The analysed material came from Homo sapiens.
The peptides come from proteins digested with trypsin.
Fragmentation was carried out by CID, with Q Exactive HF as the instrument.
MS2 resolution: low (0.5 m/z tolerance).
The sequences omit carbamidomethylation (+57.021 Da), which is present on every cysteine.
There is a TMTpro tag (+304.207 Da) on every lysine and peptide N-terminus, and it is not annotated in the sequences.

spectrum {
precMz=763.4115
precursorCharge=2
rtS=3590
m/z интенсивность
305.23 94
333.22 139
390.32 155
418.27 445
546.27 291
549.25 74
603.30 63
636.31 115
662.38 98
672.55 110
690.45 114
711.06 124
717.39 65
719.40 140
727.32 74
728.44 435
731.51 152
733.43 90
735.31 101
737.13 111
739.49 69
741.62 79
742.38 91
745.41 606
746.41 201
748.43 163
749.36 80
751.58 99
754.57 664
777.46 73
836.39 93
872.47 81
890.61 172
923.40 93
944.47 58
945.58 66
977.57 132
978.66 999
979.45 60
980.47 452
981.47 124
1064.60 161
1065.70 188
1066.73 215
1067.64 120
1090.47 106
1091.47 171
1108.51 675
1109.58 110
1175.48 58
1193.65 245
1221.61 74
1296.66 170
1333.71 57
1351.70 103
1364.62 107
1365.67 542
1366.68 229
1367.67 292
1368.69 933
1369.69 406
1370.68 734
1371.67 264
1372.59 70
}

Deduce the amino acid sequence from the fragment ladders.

Precursor at m/z 763.4115 and 2+, hence neutral mass 1524.808 Da.

Reading the y ions from the C-terminus, with water plus a proton (19.018) as the start:
y(n) 333.22: +314.20 = a mass that would fit Q + W
y(n) 549.25: +216.03 = a mass that would fit D + T, or E + S
y(n) 636.31: +87.06 = S
y(n) 836.39: +200.08 = a mass that would fit A + E, or L/I + S, or T + V
y(n) 923.40: +87.01 = S
y(n) 980.47: +57.07 = G
y(n) 1108.51: +128.04 = Q
The last y ion falls 417.31 short of MH+, which corresponds to L/I with the terminal +304.21

b ladder (N-terminus first), start = proton (1.007):
b1 418.27: +417.26 = L/I with the terminal +304.21
b2 546.27: +128.00 = Q
b3 603.30: +57.03 = G
b4 690.45: +87.15 = S
b5 777.46: +87.01 = S
b6 890.61: +113.15 = L/I
b7 977.57: +86.96 = S
b8 1064.60: +87.03 = S
b9 1193.65: +129.05 = E
b11 1351.70: +158.05 = a mass that would fit A + S, or G + T
MH+ - H2O - last b ion: 156.11 = R

These singly charged ions give only part of the sequence: LQGSSLSSE(158.05 Da)R. Leu and Ile weigh the same, so both are written L.

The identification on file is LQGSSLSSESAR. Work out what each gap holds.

158.05 Da is SA, whose residues add up to 158.069.
Total: 1524.807 Da calculated, 1524.808 Da from the precursor.

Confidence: confident, 99%
Fragment annotation: y3 333.22, a1 390.32, b1 418.27, b2 546.27, y5 549.25, b3 603.30, y6 636.31, a4 662.38, b4-H2O 672.55, b4 690.45, precursor-H2O++ 754.57, b5 777.46, y8 836.39, b6-H2O 872.47, b6 890.61, y9 923.40, b7 977.57, y10 980.47, y10 M+1 981.47, b8 1064.60, y11-H2O 1090.47, y11-NH3 1091.47, y11 1108.51, y11 M+1 1109.58, b9-H2O 1175.48, b9 1193.65, b11-H2O 1333.71, b11 1351.70